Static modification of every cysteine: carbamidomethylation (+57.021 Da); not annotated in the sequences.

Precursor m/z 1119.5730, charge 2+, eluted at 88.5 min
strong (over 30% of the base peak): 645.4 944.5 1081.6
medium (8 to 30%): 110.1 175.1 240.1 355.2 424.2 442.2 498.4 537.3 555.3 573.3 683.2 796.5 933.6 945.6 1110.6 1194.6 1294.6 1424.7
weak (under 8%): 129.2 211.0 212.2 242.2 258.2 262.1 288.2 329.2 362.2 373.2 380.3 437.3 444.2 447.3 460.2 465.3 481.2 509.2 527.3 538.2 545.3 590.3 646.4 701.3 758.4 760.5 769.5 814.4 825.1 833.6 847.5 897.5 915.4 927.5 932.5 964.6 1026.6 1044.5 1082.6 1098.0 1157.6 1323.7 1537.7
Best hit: EQDSLQLTELHPSDFPLLR (0.99)
Mods: none; Chemical formula: C99H156N26O33; Error: -0.6 ppm; Matched intensity: 81%; Backbone bonds with an ion: 16 of 18; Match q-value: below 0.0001; Measured neutral mass: 2237.131 Da
Peak assignments: 944.5 [y8], 645.4 [y5], 1081.6 [y9], 442.2 [b4-H2O], 498.4 [y4], 175.1 [y1], 945.6 [y8 isotope], 110.1 [immonium H], 555.3 [b5-H2O], 1424.7 [y12], 1194.6 [y10], 1110.6 [prec-H2O²⁺], 355.2 [b3-H2O], 240.1 [b2-H2O], 573.3 [b5], 933.6 [y16²⁺], 796.5 [b7-H2O], 683.2 [b6-H2O], 1294.6 [b11], 927.5 [y8-NH3], 769.5 [y13²⁺], 1323.7 [y11], 646.4 [y5 isotope], 814.4 [b7], 1082.6 [y9 isotope], 701.3 [b6], 545.3 [a5], 258.2 [b2], 847.5 [y7], 1026.6 [b9-H2O], 760.5 [y6], 481.2 [y4-NH3], 1537.7 [y13], 915.4 [b8], 897.5 [b8-H2O], 1044.5 [b9], 373.2 [b3], 288.2 [y2], 1157.6 [b10], 833.6 [y14²⁺], 460.2 [b4]

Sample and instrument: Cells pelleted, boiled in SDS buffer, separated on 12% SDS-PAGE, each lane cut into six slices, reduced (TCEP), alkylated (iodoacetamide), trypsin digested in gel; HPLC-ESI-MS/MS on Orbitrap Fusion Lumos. Protease for the digest: trypsin. Analysis was carried out on Orbitrap Fusion Lumos. Fragment masses are of low resolution, good to about 0.5 m/z.